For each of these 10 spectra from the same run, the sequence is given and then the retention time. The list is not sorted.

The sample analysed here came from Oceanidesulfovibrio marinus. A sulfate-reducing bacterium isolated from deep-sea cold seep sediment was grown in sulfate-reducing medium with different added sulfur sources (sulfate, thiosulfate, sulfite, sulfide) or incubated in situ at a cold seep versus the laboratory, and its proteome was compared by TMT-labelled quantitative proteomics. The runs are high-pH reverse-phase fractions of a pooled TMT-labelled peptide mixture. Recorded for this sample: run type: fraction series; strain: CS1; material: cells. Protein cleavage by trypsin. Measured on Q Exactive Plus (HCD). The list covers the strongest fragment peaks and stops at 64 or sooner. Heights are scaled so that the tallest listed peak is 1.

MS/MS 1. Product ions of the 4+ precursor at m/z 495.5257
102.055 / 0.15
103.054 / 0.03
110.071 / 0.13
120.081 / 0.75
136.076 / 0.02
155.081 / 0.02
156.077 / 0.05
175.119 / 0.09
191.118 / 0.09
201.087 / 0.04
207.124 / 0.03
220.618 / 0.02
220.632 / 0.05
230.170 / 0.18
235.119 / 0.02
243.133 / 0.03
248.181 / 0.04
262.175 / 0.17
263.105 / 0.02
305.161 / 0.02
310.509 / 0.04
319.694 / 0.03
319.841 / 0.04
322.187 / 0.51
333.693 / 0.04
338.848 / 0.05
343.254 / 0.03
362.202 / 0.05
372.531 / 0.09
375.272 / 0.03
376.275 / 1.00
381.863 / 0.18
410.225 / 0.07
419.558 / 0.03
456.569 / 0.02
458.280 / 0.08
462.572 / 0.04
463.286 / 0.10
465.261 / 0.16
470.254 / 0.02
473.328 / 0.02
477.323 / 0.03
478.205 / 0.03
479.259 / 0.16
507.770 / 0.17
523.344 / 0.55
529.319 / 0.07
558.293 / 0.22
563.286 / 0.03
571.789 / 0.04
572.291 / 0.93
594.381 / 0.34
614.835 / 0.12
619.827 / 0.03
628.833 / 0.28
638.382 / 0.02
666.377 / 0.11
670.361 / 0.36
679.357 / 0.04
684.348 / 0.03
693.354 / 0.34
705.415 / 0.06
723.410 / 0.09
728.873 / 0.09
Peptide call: [TMT6plex]-VEAHGPHGEIEAFK[TMT6plex], probability 99%
What each peak is:
immonium E	102.06
immonium H	110.07
immonium F	120.08
int(GP)	155.08
int(EA)	201.09
int(PH-CO)	207.12
intact tag	230.17
int(PH)	235.12
int(EI)	243.13
y2++	262.18
b7+++	319.84
b4++	333.69
b8+++	338.85
b5++	362.20
y1+	376.28
b9+++	381.86
b10+++	419.56
b2+	458.28
b11+++	462.57
b7-H2O++	470.25
b7++	479.26
b8++	507.77
y2+	523.34
b3+	529.32
b9-H2O++	563.29
b9++	572.29
y3+	594.38
b10-H2O++	619.83
b10++	628.83
a4+	638.38
b4+	666.38
b11-H2O++	684.35
b11++	693.35
y4-H2O+	705.42
b12++	728.87
Recorded at 24.2 min

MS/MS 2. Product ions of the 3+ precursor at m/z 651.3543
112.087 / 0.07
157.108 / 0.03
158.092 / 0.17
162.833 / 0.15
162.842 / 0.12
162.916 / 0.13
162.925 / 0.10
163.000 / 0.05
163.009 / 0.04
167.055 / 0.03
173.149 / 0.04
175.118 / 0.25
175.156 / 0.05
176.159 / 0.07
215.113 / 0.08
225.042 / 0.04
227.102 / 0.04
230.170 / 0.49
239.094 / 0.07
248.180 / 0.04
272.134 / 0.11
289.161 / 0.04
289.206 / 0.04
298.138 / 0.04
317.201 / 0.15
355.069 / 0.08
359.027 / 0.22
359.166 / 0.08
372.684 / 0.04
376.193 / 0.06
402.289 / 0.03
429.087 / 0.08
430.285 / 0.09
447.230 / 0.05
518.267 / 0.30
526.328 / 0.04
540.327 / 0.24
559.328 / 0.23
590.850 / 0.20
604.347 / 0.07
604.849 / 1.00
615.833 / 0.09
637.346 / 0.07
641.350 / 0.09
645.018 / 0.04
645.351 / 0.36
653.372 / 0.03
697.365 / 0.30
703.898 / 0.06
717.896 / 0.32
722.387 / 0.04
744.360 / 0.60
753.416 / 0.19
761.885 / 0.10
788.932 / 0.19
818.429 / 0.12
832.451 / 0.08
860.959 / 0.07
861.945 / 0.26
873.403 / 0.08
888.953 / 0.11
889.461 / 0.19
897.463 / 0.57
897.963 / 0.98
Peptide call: [TMT6plex]-SLEYK[TMT6plex]EPEAASGGR, probability 99%
What each peak is:
immonium R-NH3	112.09
y1-H2O+	157.11
y1-NH3+	158.09
y1+	175.12
y2-NH3+	215.11
int(EP)	227.10
intact tag	230.17
y3-NH3+	272.13
y3+	289.16
a1+	289.21
int(PEA)	298.14
b1+	317.20
y4-NH3+	359.17
y8++	372.68
y4+	376.19
a2+	402.29
b2+	430.29
y5+	447.23
y6+	518.27
b5++	540.33
b3+	559.33
b6++	604.85
y10++	615.83
precursor-H2O+++	645.35
b7++	653.37
y11++	697.37
b8++	717.90
b4+	722.39
y8+	744.36
b9++	753.42
y12++	761.89
b10++	788.93
y13++	818.43
b11++	832.45
b12++	860.96
y9+	873.40
Recorded at 21.3 min

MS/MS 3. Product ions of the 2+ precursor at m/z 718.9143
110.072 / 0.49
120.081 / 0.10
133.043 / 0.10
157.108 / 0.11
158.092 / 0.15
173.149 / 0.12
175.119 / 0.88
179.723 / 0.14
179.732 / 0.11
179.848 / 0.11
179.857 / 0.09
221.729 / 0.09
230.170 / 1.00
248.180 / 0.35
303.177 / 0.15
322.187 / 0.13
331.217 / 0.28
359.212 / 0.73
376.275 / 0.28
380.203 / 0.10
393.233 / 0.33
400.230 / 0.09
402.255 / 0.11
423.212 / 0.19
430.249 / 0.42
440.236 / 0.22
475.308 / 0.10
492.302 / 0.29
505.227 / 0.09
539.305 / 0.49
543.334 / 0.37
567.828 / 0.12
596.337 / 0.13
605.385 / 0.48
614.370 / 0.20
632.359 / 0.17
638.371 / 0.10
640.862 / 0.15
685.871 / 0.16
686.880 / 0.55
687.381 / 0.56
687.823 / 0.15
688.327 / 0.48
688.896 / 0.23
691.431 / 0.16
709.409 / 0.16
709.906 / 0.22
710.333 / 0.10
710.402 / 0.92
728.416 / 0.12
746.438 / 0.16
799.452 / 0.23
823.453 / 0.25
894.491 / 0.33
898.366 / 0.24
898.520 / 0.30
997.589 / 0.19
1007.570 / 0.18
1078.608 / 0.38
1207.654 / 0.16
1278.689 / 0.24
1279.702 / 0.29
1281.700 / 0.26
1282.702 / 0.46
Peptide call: [TMT6plex]-EALANAVVHGAR, probability 99%
What each peak is:
immonium H	110.07
y1-H2O+	157.11
y1-NH3+	158.09
y1+	175.12
intact tag	230.17
y3+	303.18
a1+	331.22
b1+	359.21
a2+	402.26
y4-NH3+	423.21
b2+	430.25
y4+	440.24
y5+	539.31
b3+	543.33
b9++	567.83
b10++	596.34
b4+	614.37
y6+	638.37
y7+	709.41
precursor-H2O++	709.91
precursor-NH3++	710.40
b5+	728.42
b6+	799.45
y8+	823.45
y9+	894.49
b7+	898.52
b8+	997.59
y10+	1007.57
y11+	1078.61
Recorded at 24.2 min

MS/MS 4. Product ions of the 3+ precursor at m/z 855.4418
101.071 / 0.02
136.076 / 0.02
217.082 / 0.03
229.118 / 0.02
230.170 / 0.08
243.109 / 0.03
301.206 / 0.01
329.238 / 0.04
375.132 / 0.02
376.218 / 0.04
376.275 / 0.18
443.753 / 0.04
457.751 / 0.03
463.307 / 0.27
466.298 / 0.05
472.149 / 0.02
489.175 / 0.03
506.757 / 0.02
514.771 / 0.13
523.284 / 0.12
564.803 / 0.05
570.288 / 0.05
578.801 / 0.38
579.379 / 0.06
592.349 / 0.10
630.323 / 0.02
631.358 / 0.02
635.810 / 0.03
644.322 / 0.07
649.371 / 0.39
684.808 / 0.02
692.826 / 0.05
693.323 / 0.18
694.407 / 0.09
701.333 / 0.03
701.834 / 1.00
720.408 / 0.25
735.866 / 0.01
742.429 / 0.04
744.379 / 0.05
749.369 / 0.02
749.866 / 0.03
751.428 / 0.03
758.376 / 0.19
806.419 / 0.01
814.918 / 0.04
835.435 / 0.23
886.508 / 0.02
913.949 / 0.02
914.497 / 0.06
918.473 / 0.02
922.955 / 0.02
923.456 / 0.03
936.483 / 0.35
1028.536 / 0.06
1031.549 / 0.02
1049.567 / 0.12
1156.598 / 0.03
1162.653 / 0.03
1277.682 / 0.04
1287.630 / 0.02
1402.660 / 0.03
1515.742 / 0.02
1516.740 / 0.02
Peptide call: [TMT6plex]-VHLDGYNQMDLLTDAGESK[TMT6plex], probability 99%
What each peak is:
immonium Q	101.07
immonium Y	136.08
int(TD)	217.08
int(LD)	229.12
intact tag	230.17
int(NQ)	243.11
b1+	329.24
int(QMD)	375.13
b5++	376.22
y1+	376.28
b6++	457.75
y2+	463.31
b2+	466.30
int(NQMD)	489.18
b7++	514.77
b8-NH3++	570.29
b8++	578.80
b3+	579.38
y3+	592.35
y4-H2O+	631.36
b9-NH3++	635.81
b9++	644.32
y4+	649.37
b10-H2O++	692.83
b10-NH3++	693.32
b4+	694.41
b10++	701.83
y5+	720.41
b11-H2O++	749.37
b11-NH3++	749.87
b5+	751.43
b11++	758.38
b12++	814.92
y6+	835.44
b14-H2O++	913.95
b6+	914.50
y7-H2O+	918.47
b14++	922.96
b14++ isotope	923.46
y7+	936.48
b7+	1028.54
y8-H2O+	1031.55
y8+	1049.57
b8+	1156.60
y9+	1162.65
y10+	1277.68
b9+	1287.63
b10+	1402.66
b11+	1515.74
b11+ isotope	1516.74
Recorded at 42.7 min

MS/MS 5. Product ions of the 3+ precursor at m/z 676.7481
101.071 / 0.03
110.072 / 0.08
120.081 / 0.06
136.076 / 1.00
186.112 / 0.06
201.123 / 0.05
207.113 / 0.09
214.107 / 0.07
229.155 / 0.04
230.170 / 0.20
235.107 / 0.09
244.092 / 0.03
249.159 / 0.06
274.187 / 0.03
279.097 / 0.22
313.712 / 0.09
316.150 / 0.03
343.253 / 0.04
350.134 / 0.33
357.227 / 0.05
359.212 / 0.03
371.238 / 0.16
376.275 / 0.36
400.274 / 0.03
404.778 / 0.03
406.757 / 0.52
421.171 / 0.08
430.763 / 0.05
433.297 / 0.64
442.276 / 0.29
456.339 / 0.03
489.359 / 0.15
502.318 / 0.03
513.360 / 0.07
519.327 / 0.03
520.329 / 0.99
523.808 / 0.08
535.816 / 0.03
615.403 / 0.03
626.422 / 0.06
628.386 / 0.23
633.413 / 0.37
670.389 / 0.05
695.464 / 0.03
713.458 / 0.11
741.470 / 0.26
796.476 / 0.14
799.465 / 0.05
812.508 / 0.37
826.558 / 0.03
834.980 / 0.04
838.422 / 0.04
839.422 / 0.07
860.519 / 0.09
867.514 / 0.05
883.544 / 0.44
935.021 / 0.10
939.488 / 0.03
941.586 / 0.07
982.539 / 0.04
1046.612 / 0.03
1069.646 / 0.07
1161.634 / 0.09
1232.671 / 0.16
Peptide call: [TMT6plex]-LIGLSIDQVFSHIK[TMT6plex], probability 99%
What each peak is:
immonium Q	101.07
immonium H	110.07
immonium F	120.08
intact tag	230.17
y3++	313.71
b1+	343.25
y4++	357.23
y1+	376.28
y5++	430.76
b2+	456.34
y2+	489.36
b3+	513.36
y7-NH3++	535.82
y3+	626.42
b5-H2O+	695.46
b6+	826.56
y13-NH3++	834.98
y5+	860.52
b7+	941.59
b8+	1069.65
Recorded at 57.0 min

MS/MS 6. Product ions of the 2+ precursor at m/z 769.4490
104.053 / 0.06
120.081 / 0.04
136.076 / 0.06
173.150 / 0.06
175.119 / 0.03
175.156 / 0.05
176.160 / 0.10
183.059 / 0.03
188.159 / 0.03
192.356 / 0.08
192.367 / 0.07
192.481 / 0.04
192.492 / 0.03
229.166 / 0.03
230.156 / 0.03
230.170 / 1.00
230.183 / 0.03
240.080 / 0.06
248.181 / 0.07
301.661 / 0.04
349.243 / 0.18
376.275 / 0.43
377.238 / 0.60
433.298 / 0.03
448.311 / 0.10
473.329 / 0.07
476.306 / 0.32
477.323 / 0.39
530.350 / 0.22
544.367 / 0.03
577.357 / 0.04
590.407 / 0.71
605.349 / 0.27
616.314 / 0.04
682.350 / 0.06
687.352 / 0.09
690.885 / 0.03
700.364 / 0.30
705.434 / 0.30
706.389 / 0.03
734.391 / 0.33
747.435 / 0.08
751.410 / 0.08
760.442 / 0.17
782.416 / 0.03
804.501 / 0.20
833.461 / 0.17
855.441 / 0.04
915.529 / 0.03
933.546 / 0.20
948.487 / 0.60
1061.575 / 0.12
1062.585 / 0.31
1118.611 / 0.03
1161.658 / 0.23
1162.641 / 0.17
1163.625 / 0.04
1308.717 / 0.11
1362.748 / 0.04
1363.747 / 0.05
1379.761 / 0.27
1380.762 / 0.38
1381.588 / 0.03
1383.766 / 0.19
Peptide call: [TMT6plex]-FVEEVDITK[TMT6plex], probability 99%
What each peak is:
immonium F	120.08
intact tag	230.17
a1+	349.24
y1+	376.28
b1+	377.24
a2+	448.31
b2+	476.31
y2+	477.32
a3+	577.36
y3+	590.41
b3+	605.35
y4+	705.43
b4+	734.39
precursor-H2O++	760.44
y5+	804.50
b5+	833.46
y6-H2O+	915.53
y6+	933.55
b6+	948.49
b7+	1061.58
y7+	1062.59
y8+	1161.66
Recorded at 41.3 min

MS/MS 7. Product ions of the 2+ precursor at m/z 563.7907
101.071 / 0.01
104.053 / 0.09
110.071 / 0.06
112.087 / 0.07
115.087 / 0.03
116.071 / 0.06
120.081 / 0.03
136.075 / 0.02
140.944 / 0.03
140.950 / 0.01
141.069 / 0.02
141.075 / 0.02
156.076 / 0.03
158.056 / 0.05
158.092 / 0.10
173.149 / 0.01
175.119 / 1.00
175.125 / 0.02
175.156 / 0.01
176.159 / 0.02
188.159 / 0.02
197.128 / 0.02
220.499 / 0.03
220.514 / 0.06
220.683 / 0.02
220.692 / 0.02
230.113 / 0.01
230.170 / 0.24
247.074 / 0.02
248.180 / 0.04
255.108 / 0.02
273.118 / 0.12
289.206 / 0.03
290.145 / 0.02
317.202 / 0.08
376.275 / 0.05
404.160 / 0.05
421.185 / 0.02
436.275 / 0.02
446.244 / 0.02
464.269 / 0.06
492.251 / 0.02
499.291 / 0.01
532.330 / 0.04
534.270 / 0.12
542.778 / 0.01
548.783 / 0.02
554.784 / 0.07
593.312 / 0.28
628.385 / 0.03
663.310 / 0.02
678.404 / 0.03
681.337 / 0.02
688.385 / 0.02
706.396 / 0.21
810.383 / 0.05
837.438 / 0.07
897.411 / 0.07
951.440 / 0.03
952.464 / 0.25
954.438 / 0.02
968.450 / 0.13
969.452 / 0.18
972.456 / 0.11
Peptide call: [TMT6plex]-SFELMDR, probability 99%
What each peak is:
immonium M	104.05
immonium R-NH3	112.09
immonium F	120.08
y1-NH3+	158.09
y1+	175.12
intact tag	230.17
int(MD)	247.07
y2-NH3+	273.12
a1+	289.21
y2+	290.15
b1+	317.20
y3-NH3+	404.16
y3+	421.19
a2+	436.28
b2+	464.27
y4+	534.27
precursor-H2O++	554.78
b3+	593.31
y5+	663.31
a4+	678.40
b4-H2O+	688.39
b4+	706.40
y6+	810.38
b5+	837.44
b6+	952.46
Recorded at 31.8 min

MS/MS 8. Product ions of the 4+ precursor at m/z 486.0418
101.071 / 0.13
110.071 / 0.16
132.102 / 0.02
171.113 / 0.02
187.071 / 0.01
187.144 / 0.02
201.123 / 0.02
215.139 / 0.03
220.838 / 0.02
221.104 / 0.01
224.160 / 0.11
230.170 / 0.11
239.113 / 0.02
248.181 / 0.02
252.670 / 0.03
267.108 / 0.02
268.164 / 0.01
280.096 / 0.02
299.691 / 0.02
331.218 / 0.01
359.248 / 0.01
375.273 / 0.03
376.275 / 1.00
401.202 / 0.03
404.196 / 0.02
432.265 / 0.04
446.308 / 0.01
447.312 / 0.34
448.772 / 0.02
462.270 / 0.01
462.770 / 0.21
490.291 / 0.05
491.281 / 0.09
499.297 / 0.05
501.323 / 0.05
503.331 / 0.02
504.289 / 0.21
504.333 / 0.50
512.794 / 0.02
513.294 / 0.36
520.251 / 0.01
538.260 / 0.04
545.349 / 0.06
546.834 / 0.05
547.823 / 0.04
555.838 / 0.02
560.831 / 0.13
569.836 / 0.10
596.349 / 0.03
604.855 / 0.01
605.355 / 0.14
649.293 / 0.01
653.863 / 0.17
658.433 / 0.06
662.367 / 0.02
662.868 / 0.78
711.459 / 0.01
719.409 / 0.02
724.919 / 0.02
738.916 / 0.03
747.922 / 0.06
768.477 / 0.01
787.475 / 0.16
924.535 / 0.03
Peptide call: [TMT6plex]-TTLLEHTLADLGAK[TMT6plex], probability 99%
What each peak is:
immonium H	110.07
int(LG)	171.11
int(AD)	187.07
int(TL-CO)	187.14
int(TL)	215.14
int(HT-H2O)	221.10
y2++	224.16
intact tag	230.17
int(HT)	239.11
y3++	252.67
int(EH)	267.11
b1+	331.22
y1-NH3+	359.25
y1+	376.28
int(TLAD)	401.20
b2+	432.27
y2+	447.31
b6++	462.77
b7-H2O++	504.29
y3+	504.33
b7++	513.29
b3+	545.35
b8-H2O++	560.83
b8++	569.84
b9-H2O++	596.35
b9++	605.36
b10-H2O++	653.86
b4+	658.43
b10++	662.87
b11++	719.41
b12-H2O++	738.92
b12++	747.92
b5+	787.48
b6+	924.54
Recorded at 49.0 min

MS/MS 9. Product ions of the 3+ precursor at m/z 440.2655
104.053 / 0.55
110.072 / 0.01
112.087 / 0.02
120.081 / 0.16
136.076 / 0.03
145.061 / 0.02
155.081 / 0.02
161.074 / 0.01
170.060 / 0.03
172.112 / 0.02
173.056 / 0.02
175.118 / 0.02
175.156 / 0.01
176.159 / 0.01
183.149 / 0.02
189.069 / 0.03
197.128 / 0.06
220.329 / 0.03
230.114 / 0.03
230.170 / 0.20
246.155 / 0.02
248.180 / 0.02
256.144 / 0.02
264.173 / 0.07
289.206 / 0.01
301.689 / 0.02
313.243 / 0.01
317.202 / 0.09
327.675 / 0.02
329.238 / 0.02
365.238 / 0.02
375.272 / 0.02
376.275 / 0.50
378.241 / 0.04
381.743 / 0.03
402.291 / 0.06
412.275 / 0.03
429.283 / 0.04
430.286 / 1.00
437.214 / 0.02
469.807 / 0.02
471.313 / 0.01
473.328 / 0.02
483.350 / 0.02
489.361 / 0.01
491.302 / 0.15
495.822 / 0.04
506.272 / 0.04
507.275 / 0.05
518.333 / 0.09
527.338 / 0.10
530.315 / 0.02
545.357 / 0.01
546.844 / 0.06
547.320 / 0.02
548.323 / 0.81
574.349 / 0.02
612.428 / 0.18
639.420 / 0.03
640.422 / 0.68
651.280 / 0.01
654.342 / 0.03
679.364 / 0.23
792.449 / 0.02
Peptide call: [TMT6plex]-SLPLMGDK[TMT6plex], probability 99%
What each peak is:
immonium M	104.05
int(GD-CO)	145.06
int(MG-CO)	161.07
int(GD)	173.06
int(MG)	189.07
intact tag	230.17
y2++	246.16
a1+	289.21
b1+	317.20
y1+	376.28
a2+	402.29
b2-H2O+	412.28
b2+	430.29
y2+	491.30
b3+	527.34
y3-H2O+	530.32
y3+	548.32
a4+	612.43
b4+	640.42
y4+	679.36
y5+	792.45
Recorded at 39.2 min

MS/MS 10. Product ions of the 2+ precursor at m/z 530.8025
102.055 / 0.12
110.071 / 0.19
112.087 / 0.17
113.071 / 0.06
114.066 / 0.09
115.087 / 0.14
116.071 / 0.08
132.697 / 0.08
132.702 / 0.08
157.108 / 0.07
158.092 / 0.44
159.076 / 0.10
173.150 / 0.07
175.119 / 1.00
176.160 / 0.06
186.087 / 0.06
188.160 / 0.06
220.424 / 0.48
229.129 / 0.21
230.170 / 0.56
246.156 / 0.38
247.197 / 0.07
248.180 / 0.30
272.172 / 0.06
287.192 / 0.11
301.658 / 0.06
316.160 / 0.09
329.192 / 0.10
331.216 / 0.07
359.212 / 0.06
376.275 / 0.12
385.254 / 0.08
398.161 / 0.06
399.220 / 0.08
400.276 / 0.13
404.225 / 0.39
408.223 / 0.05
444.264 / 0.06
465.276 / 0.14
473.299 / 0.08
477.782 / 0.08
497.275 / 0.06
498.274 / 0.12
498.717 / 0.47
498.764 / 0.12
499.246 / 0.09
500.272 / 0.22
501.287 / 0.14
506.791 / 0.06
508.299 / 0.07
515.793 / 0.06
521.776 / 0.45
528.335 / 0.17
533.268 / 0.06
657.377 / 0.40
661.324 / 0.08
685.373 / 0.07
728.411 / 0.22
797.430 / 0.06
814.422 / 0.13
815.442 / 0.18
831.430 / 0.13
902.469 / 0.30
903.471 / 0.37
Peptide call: [TMT6plex]-GIQEASAR, probability 99%
What each peak is:
immonium E	102.06
immonium R-NH3	112.09
y1-H2O+	157.11
y1-NH3+	158.09
y1+	175.12
y2-NH3+	229.13
intact tag	230.17
y2+	246.16
b1+	287.19
y3-NH3+	316.16
b2+	400.28
y4+	404.23
b3+	528.34
y5+	533.27
b4+	657.38
y6+	661.32
b5+	728.41
b6-H2O+	797.43
b6+	815.44
Recorded at 11.1 min